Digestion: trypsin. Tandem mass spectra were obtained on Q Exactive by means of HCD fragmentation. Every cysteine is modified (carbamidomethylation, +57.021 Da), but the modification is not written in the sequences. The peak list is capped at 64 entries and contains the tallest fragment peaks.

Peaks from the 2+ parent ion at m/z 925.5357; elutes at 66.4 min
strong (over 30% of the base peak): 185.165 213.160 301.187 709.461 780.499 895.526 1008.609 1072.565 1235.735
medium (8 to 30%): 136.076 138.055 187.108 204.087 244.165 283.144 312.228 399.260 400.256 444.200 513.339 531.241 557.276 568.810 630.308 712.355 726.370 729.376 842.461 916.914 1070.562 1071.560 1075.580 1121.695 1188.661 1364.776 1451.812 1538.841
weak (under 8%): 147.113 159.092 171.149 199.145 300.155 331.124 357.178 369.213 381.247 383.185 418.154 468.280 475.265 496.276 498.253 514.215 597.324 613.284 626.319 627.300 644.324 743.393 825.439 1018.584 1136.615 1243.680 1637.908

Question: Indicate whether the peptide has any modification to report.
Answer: No modification to report.

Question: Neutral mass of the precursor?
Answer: First m/z − 1.00728, then × 2: 1849.057 Da.

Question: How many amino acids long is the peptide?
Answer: 18 residues.

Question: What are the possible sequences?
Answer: LVVSSENLIDAPVIVGPK [firm, 99%]

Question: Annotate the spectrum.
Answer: 147.113 -> y_1 | 171.149 -> int(VV-28) | 185.165 -> a_2 | 187.108 -> int(VS) | 199.145 -> int(VV) | 213.160 -> b_2 | 244.165 -> y_2 | 300.155 -> int(IDA) | 301.187 -> y_3 | 312.228 -> b_3 | 331.124 -> int(SEN) | 357.178 -> int(ENL) | 381.247 -> b_4-18 | 399.260 -> b_4 | 400.256 -> y_4 | 418.154 -> int(SSEN) | 468.280 -> b_5-18 | 513.339 -> y_5 | 597.324 -> b_6-18 | 709.461 -> y_7 | 712.355 -> b_7-17 | 729.376 -> b_7 | 780.499 -> y_8 | 825.439 -> b_8-17 | 842.461 -> b_8 | 895.526 -> y_9 | 1008.609 -> y_10 | 1121.695 -> y_11 | 1235.735 -> y_12 | 1364.776 -> y_13 | 1451.812 -> y_14 | 1538.841 -> y_15 | 1637.908 -> y_16

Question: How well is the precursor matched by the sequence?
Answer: theoretical_mz=925.5353; error=+0.4 ppm.

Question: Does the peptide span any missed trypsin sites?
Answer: None present.